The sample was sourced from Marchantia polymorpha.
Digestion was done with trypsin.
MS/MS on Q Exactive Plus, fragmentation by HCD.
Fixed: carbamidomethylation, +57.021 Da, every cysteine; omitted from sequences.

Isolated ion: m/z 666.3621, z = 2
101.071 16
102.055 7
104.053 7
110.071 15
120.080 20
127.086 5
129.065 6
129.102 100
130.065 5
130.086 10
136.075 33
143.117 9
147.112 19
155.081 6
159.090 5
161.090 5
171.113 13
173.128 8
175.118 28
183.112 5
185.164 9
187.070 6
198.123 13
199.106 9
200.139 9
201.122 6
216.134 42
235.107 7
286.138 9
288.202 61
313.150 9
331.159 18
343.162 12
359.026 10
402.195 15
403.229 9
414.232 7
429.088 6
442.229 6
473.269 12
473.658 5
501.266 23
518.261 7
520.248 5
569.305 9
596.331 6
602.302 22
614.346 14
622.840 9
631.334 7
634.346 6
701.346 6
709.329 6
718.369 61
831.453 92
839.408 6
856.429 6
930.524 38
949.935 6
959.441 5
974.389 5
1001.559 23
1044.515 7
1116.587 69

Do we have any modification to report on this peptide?
No, there is none to report.

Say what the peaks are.
y1 = 175.118 | y2 = 288.202 | y3 = 403.229 | y4 = 518.261 | y5 = 631.334 | y6 = 718.369 | y7 = 831.453 | y8 = 930.524 | y9 = 1001.559 | y10 = 1116.587 | y11(2+) = 622.840 | b2 = 216.134 | b3 = 331.159 | b4 = 402.195 | b5 = 501.266 | b6 = 614.346 | b10 = 1044.515 | y6-NH3 = 701.346 | b2-H2O = 198.123 | b2-NH3 = 199.106 | b3-H2O = 313.150 | b6-H2O = 596.331 | a5 = 473.269 | internal AV-CO = 143.117 | internal AV = 171.113 | internal IS-CO = 173.128 | internal IS-H2O = 183.112 | internal DA = 187.070 | internal IS = 201.122 | internal DAV = 286.138 | internal KDAV = 414.232

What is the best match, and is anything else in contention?
* SKDAVISLDDLR (near certain, 99%)

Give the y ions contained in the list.
y1, y2, y3, y4, y5, y6, y7, y8, y9, y10 and y11.

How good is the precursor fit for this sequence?
Since the calculated m/z is 666.3619, the error works out to +0.3 ppm.